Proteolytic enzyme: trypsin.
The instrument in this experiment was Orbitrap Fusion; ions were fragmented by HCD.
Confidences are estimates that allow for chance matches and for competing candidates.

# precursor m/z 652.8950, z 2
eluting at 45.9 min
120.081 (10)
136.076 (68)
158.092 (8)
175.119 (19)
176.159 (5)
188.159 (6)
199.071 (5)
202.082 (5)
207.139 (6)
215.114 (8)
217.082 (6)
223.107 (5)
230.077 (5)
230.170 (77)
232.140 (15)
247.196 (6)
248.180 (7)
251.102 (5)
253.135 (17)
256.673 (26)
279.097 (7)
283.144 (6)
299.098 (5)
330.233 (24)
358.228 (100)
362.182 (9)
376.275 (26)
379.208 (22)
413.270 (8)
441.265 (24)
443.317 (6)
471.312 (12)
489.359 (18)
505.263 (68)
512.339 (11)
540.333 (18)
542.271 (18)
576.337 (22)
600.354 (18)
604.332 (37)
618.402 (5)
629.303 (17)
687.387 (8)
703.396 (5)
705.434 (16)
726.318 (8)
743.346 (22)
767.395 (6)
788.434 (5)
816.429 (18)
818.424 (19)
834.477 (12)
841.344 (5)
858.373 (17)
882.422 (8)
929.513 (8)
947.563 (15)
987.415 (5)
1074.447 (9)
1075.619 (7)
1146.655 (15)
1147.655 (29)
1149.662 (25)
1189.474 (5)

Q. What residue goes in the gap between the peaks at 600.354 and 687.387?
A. Measured gap 87.033 versus residue mass 87.032: a match to serine (S).

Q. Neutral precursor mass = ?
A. Take the m/z, subtract 1.00728, multiply what remains by 2, and you get 1303.775 Da.

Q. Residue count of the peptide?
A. Residue count: 7.

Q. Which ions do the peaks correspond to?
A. 376.275: y1; 489.359: y2; 618.402: y3; 705.434: y4; 834.477: y5; 947.563: y6; 358.228: b1; 471.312: b2; 600.354: b3; 687.387: b4; 816.429: b5; 929.513: b6; 330.233: a1; 443.317: a2; 788.434: a5; 230.170: cleaved tag

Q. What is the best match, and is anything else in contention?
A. [TMT6plex]-QLESELK[TMT6plex] - 0.99
Looks chimeric with: [TMT6plex]-QM[Oxidation]VYDSEDNSYFGR, 3+, precursor 652.63. Ions: 175.119: y1; 232.140: y2; 379.208: y3; 505.263: b2; 542.271: y4; 604.332: b3; 629.303: y5; 743.346: y6; 767.395: b4; 858.373: y7; 882.422: b5; 987.415: y8; 1074.447: y9; 1189.474: y10